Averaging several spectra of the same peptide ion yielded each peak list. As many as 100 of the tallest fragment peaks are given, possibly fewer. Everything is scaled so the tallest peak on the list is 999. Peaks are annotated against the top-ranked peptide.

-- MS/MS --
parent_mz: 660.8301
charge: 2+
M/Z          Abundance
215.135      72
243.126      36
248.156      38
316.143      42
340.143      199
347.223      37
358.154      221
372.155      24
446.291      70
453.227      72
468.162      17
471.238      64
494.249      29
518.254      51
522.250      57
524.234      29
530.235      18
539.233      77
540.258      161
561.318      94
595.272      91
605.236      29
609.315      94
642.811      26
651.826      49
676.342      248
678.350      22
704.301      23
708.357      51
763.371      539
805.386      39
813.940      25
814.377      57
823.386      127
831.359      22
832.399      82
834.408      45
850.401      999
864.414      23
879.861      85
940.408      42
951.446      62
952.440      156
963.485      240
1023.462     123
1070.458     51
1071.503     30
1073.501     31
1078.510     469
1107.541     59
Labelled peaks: 248.156 is y2, 347.223 is y3, 446.291 is y4, 561.318 is y5, 676.342 is y6, 763.371 is y7, 850.401 is y8, 963.485 is y9, 1078.510 is y10, 358.154 is b3, 471.238 is b4, 832.399 is y8-H2O, 340.143 is b3-H2O, 453.227 is b4-H2O, 540.258 is b5-H2O, 215.135 is a2, 316.143 is DLS internal
Proposed peptide: ELDLSSN[Deamidated]DVVTK (prob. 0.99)
Molecular formula: C55H93N13O24; Calculated monoisotopic mass: 1319.6456 Da; Intensity explained: 68%; Bonds covered: 9 of 11; Order not shown by the fragments: E1-L2, T11-K12

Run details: Organism of origin: Zea mays. Method used for fragmentation: CID.